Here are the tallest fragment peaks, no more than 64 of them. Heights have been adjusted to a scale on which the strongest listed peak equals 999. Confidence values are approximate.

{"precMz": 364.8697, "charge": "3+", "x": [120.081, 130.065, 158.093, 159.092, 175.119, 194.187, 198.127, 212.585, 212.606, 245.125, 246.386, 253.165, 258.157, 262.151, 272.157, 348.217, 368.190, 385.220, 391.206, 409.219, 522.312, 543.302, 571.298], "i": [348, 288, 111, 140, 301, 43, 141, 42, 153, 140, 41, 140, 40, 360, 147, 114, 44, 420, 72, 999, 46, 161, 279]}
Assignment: LRDWLFSR
Match probability: 99%
Mass error: -0.3 ppm
Intensity explained: 77%
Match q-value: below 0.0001
Species: Bacillus subtilis
Neutral mass: 1091.587 Da
Annotated peaks: y3 409.219 | b3 385.220 | y2 262.151 | imm(F) 120.081 | y1 175.119 | b4 571.298 | a4 543.302 | imm(W) 159.092 | b2-NH3 253.165 | y2-NH3 245.125 | y1-NH3 158.093 | y3-H2O 391.206 | b3-NH3 368.190

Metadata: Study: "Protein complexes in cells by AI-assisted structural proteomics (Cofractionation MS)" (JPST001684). The sample was obtained from Bacillus subtilis subsp. subtilis str. 168. Experimental condition: strain: 168. The protease here was trypsin. Analysis was carried out on Q Exactive.